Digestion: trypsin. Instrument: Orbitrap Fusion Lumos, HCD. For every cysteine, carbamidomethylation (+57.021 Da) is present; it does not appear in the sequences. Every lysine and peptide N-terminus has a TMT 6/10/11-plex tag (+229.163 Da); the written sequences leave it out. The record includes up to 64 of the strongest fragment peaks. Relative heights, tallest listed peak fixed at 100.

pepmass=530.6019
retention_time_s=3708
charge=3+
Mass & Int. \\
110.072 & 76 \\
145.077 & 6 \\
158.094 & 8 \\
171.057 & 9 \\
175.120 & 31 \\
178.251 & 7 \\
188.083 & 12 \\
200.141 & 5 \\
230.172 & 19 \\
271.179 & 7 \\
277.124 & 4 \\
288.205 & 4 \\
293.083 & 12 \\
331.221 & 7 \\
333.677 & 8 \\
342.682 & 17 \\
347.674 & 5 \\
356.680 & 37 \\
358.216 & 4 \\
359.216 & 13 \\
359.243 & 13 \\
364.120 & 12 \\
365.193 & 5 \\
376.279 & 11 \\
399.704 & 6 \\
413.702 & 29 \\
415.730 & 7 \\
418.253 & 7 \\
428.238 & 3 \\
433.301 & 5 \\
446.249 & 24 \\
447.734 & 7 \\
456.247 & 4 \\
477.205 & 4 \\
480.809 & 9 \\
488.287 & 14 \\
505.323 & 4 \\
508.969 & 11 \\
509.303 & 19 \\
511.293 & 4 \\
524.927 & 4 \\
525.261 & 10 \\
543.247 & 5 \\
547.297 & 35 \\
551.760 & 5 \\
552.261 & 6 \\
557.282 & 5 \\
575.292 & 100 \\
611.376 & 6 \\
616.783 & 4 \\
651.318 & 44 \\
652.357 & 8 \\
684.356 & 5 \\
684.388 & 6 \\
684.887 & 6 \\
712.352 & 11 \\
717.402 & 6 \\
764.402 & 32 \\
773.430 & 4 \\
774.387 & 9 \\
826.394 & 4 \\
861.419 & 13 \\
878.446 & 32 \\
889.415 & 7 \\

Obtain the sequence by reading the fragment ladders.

Precursor: m/z 530.6019; charge: 3+; neutral mass: 1588.784 Da.

In the y series, reading runs from the C-terminus and begins at water plus a proton (19.018):
y1 175.120: +156.102 = R
y2 288.205: +113.085 = L/I
y3 359.243: +71.038 = A
y4 488.287: +129.044 = E
y5 651.318: +163.031 = M(+31.99)
y6 764.402: +113.084 = L/I
y7 878.446: +114.044 = N
Mass difference, last y ion to MH+: 711.35 = a stretch of undetermined residues

b ladder, starting at 1.007 for a proton, read from the N-terminus:
b1 359.216: +358.209 = E with the terminal +229.16
b2 446.249: +87.033 = S
b3 575.292: +129.043 = E
b4 712.352: +137.060 = H
b5 826.394: +114.042 = N

The matched peptide is ESEHNIM(diox)EALR, calculated mass 1588.772 Da. The masses do not tell L from I, so that choice is not read from the ladders.

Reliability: fairly confident
Explained peaks:
575.292 b3+
110.072 H immonium
651.318 y5+
356.680 b4++
547.297 a3+
878.446 y7+
764.402 y6+
175.120 y1+
413.702 b5++
446.249 b2+
230.172 cleaved tag
488.287 y4+
861.419 y7-NH3+
359.243 y3+
359.216 b1+
293.083 internal-M(diox)E
364.120 internal-M(diox)EA
712.352 b4+
158.094 y1-NH3+
418.253 a2+
271.179 y2-NH3+
331.221 a1+
552.261 b7++ isotope
551.760 b7++
543.247 b7-NH3++
557.282 b3-H2O+
684.356 a4+
347.674 b4-H2O++
365.193 internal-HNI
477.205 internal-IM(diox)EA
277.124 internal-IM(diox)
288.205 y2+
826.394 b5+
524.927 p-NH3+++
428.238 b2-H2O+